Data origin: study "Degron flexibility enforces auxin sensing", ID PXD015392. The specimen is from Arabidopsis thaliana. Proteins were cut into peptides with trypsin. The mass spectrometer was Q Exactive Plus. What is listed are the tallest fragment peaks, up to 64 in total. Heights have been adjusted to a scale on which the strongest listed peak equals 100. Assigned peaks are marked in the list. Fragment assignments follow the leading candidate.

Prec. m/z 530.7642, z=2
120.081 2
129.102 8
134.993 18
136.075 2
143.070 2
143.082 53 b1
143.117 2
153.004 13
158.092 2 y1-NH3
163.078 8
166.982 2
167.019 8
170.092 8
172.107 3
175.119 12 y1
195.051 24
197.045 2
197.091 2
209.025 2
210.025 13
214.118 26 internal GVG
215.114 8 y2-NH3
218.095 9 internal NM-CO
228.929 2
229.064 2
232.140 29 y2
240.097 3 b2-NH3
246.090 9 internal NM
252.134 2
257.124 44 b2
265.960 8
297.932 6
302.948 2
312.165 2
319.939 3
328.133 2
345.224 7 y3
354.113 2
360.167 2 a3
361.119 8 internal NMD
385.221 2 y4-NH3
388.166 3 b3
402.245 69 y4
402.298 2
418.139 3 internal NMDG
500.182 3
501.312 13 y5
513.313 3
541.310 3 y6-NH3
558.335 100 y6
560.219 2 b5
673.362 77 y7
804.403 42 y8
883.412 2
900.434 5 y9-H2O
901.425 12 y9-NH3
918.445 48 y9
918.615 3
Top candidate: [Carbamyl]-VNMDGVGIGR (fairly confident, 85%); or other (doubtful, 15%)
PTMs: carbamylation on the N-terminus
Molecular formula: C42H73N15O15S
Calculated mass: 1059.5131 Da
Mass error: +0.7 ppm
Bonds covered: 9 of 9
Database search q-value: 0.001